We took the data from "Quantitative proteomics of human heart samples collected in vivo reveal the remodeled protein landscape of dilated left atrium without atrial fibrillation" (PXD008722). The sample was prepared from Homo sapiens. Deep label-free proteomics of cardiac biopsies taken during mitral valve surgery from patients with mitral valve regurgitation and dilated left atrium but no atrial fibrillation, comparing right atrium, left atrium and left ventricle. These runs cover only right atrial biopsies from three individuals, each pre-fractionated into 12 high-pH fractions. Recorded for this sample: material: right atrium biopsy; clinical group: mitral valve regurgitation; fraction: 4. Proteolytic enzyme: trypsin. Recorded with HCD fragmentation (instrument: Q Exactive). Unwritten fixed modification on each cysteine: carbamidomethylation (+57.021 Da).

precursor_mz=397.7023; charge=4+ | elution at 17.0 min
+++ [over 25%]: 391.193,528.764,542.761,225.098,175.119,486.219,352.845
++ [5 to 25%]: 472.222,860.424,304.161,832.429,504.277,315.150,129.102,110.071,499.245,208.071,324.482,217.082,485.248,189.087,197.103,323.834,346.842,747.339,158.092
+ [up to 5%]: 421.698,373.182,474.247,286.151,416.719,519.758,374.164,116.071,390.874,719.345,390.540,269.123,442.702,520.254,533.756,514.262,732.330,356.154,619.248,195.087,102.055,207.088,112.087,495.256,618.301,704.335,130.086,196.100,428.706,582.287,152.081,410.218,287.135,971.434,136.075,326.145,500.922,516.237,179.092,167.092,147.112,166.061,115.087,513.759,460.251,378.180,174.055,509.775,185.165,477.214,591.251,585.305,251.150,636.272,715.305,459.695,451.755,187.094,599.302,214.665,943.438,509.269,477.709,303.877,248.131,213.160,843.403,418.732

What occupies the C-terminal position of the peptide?
Arginine [R].

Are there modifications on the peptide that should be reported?
Affirmative: dioxidation on W4.

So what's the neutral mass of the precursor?
Result 1586.780 Da; calc: (m/z − 1.00728) × 4.

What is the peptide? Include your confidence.
SHKW[Dioxidation]DRELISER [90%]

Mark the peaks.
ion	m/z
y3	391.193
b8²⁺	542.761
b2	225.098
y1	175.119
b7²⁺	486.219
y2	304.161
y4	504.277
imm H	110.071
b7³⁺	324.482
internal-SE	217.082
internal-SE-CO	189.087
a2	197.103
y1-NH3	158.092
b6²⁺	421.698
y3-H2O	373.182
y2-H2O	286.151
y3-NH3	374.164
b8-H2O²⁺	533.756
internal-DREL	514.262
internal-W[Dioxidation]DRE	619.248
imm E	102.055
b2-H2O	207.088
imm R-NH3	112.087
y9²⁺	618.301
y3²⁺	196.100
y2-NH3	287.135
b7	971.434
y11³⁺	500.922
y8²⁺ isotope	509.775
b7-H2O²⁺	477.214
y7²⁺	451.755
y3-H2O²⁺	187.094
b9²⁺	599.302
a7	943.438
y8²⁺	509.269
b7-NH3²⁺	477.709

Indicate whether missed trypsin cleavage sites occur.
n = 2; after K3 and R6.